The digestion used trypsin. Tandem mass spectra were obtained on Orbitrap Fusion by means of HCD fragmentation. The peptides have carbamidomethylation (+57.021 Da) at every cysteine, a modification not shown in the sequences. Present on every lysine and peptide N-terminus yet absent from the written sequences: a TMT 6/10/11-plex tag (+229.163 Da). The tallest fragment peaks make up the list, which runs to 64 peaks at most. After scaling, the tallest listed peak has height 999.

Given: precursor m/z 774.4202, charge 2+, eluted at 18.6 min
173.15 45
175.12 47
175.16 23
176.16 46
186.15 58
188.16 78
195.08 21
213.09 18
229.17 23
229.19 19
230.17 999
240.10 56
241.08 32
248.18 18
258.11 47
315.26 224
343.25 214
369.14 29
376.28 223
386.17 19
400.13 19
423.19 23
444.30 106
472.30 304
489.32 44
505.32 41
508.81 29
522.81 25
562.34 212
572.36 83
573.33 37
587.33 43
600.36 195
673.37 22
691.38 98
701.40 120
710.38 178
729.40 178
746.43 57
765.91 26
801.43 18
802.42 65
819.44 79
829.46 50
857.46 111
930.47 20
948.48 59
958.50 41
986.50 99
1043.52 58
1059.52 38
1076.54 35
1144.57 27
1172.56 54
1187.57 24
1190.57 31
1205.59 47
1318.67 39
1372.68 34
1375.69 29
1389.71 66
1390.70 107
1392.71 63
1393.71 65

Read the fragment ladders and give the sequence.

The precursor is at m/z 774.4202, its charge is 2+, and its neutral mass is 1546.826 Da.

With water plus a proton (19.018) as the starting point, the y ladder from the C-terminus reads:
y1 376.28: +357.26 = K(+229.16)
y2 505.32: +129.04 = E
y3 562.34: +57.02 = G
y4 691.38: +129.04 = E
y5 819.44: +128.06 = Q
y6 948.48: +129.04 = E
y7 1076.54: +128.06 = Q
y8 1205.59: +129.05 = E
Intact peptide (MH+) less the final y ion: 342.24 = L/I with the terminal +229.16

Beginning at a proton (1.007), read the b ions from the N-terminus:
b1 343.25: +342.24 = L/I with the terminal +229.16
b2 472.30: +129.05 = E
b3 600.36: +128.06 = Q
b4 729.40: +129.04 = E
b5 857.46: +128.06 = Q
b6 986.50: +129.04 = E
b7 1043.52: +57.02 = G
b8 1172.56: +129.04 = E
From: last b ion; to: whole peptide (MH+ - H2O); difference: 357.26 = K(+229.16)

Peptide matched to the spectrum: LEQEQEGEK, computed mass 1546.824 Da. Caveat: nothing in these steps tells L from I.

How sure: firm, 99%
Labelled peaks:
m/z 230.17: intact tag
m/z 240.10: internal-EQ-H2O
m/z 258.11: internal-EQ
m/z 315.26: a1
m/z 343.25: b1
m/z 376.28: y1
m/z 386.17: internal-QEQ
m/z 444.30: a2
m/z 472.30: b2
m/z 505.32: y2
m/z 562.34: y3
m/z 572.36: a3
m/z 600.36: b3
m/z 673.37: y4-H2O
m/z 691.38: y4
m/z 701.40: a4
m/z 729.40: b4
m/z 765.91: p-NH3^2
m/z 801.43: y5-H2O
m/z 802.42: y5-NH3
m/z 819.44: y5
m/z 829.46: a5
m/z 857.46: b5
m/z 930.47: y6-H2O
m/z 948.48: y6
m/z 958.50: a6
m/z 986.50: b6
m/z 1043.52: b7
m/z 1059.52: y7-NH3
m/z 1076.54: y7
m/z 1144.57: a8
m/z 1172.56: b8
m/z 1187.57: y8-H2O
m/z 1205.59: y8